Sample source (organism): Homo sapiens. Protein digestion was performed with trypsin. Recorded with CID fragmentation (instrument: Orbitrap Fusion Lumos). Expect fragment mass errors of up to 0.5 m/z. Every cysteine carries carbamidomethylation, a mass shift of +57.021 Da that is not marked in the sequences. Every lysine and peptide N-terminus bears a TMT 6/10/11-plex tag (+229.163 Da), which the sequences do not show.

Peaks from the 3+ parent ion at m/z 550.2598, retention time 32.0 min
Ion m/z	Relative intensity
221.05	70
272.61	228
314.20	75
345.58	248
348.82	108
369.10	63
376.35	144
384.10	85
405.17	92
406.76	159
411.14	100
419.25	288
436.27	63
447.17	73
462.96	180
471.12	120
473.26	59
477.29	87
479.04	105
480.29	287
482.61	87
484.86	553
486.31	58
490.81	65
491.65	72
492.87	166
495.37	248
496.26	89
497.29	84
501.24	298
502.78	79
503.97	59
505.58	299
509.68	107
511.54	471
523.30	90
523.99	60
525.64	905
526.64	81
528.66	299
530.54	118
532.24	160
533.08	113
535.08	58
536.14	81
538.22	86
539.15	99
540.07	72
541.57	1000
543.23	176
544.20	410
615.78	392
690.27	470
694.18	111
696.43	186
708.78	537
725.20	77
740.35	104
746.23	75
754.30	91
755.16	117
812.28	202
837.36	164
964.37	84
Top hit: GQAGFFST(+79.97)PGGASR
How sure: 0.95
Modifications: phosphorylation on T8 | Calculated monoisotopic mass: 1647.7609 Da | Matched intensity: 21% | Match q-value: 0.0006
Annotated peaks:
314.20 → y7-H3PO4++
406.76 → y8++
447.17 → y5
462.96 → b7++
480.29 → y9++
486.31 → b3
543.23 → b4
544.20 → y6
690.27 → b5
694.18 → b12++
725.20 → y7
812.28 → y8
837.36 → b6